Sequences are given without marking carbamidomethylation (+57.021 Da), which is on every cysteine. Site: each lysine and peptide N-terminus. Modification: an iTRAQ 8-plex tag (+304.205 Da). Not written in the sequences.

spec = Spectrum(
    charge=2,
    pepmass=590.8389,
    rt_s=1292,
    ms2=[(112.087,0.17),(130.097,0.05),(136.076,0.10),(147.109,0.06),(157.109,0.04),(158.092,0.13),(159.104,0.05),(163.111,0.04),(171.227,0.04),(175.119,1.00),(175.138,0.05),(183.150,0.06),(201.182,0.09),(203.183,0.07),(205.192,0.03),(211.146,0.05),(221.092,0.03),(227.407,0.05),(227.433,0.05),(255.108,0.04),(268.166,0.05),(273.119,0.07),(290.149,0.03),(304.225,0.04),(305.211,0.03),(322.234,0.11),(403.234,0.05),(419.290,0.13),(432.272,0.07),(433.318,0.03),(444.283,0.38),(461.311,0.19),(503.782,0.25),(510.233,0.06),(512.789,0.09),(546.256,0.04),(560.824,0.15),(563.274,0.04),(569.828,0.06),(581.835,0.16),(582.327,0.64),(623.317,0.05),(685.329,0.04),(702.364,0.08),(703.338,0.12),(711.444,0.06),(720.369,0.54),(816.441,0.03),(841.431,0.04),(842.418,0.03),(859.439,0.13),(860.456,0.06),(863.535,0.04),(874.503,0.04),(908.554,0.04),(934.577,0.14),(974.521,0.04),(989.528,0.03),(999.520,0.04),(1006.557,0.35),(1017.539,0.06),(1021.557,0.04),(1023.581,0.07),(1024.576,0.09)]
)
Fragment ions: [(175.119, "y1 +R"), (290.149, "y2 +D"), (510.233, "y4 +GY"), (623.317, "y5 +L"), (720.369, "y6 +P"), (461.311, "b1 +R"), (1006.557, "b6"), (503.782, "b6(2+)"), (157.109, "y1-18"), (158.092, "y1-17"), (273.119, "y2-17"), (702.364, "y6-18"), (703.338, "y6-17"), (711.444, "b4-17"), (874.503, "b5-17"), (989.528, "b6-17"), (433.318, "a1"), (581.835, "p-18(2+)"), (582.327, "p-17(2+)"), (183.150, "int PL-28"), (211.146, "int PL"), (221.092, "int GY"), (268.166, "int PLG"), (546.256, "int PLGYD"), (112.087, "Imm-R-17"), (136.076, "Imm-Y"), (305.211, "tag ion")]
Peptide: RPLGYDR
Confidence in the match: 0.90
Alternatives: none close
Modified residues: only the fixed ones
Elemental formula: C45[13C]7H85N16[15N]O14
Monoisotopic mass: 1179.6667 Da
Mass error: -2.9 ppm
Share of listed intensity explained: 63%
Bonds covered: 5 of 6
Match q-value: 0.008
Measured neutral mass: 1179.663 Da
Order not shown by the fragments: G4-Y5

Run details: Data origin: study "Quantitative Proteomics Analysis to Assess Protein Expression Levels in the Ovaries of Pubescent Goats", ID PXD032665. Sample organism: Capra hircus. Experimental condition: strain: Anhui white goat; material: ovary; itraq mix: prepubertal and pubertal ovaries. The digestion used trypsin. Measurements were performed with Q Exactive HF as the instrument.